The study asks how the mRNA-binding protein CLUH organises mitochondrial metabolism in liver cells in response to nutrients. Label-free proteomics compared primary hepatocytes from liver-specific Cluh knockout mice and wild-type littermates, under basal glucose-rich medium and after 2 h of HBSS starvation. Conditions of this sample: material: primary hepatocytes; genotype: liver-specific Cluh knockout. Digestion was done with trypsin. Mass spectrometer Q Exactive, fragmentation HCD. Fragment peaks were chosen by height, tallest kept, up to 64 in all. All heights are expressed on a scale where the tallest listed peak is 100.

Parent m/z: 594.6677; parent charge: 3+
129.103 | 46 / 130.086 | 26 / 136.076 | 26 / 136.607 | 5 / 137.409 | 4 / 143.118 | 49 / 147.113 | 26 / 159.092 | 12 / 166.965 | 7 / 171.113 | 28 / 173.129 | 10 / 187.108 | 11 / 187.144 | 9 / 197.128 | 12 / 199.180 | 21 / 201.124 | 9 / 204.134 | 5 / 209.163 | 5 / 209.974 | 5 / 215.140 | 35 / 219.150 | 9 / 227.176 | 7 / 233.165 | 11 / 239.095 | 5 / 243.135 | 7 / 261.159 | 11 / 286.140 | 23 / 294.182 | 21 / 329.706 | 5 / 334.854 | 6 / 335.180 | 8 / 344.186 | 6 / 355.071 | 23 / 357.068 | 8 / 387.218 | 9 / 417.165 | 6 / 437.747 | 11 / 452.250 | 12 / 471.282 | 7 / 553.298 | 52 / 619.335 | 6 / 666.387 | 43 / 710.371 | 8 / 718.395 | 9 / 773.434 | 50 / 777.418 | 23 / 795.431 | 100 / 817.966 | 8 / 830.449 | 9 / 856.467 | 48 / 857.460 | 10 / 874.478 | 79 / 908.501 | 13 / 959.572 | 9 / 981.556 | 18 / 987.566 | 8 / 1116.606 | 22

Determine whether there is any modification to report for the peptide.
Nope.

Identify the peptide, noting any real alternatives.
FLRIQDTIEITGTFK 99%

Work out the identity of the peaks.
y7	795.43
b7	874.48
y5	553.30
b6	773.43
b7-H2O	856.47
y1-H2O	129.10
y6	666.39
internal TI	215.14
y1	147.11
y1-NH3	130.09
y7-H2O	777.42
b9	1116.61
y2	294.18
y8	908.50
internal TI-H2O	197.13
y4	452.25
b2	261.16
b7²⁺	437.75
a2	233.17
b7-NH3	857.46
a8	959.57
b6²⁺	387.22
internal TI-CO	187.14
b8	987.57
y14²⁺	817.97
internal IE	243.14
b5²⁺	329.71

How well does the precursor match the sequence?
A theoretical m/z of 594.6647 puts the error at +5.0 ppm.